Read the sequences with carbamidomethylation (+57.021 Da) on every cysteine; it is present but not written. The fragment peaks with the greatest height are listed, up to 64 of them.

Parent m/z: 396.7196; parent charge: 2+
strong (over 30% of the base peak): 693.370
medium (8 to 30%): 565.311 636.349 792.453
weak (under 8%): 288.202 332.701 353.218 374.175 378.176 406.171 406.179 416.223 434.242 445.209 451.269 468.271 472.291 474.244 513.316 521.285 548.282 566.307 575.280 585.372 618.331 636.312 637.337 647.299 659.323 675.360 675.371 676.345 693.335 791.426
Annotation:
y2 288.202
y3 451.269
y4 565.311
y5 636.349
y6 693.370
b6 618.331
y3-NH3 434.242
y4-NH3 548.282
y6-NH3 676.345
internal-GANY 406.171
Candidate: VGANYLR - 90%
Chemical formula: C35H57N11O10 | Precursor error: -5.5 ppm | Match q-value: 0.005 | Residues whose order the peaks leave open: none

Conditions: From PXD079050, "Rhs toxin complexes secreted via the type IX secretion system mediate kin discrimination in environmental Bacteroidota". Organism: Chryseobacterium nematophagum. Sample details: material: culture supernatant (secreted proteins); time: overnight culture; extract: TCA precipitation. Digestion: trypsin. Measurements were performed with timsTOF HT as the instrument.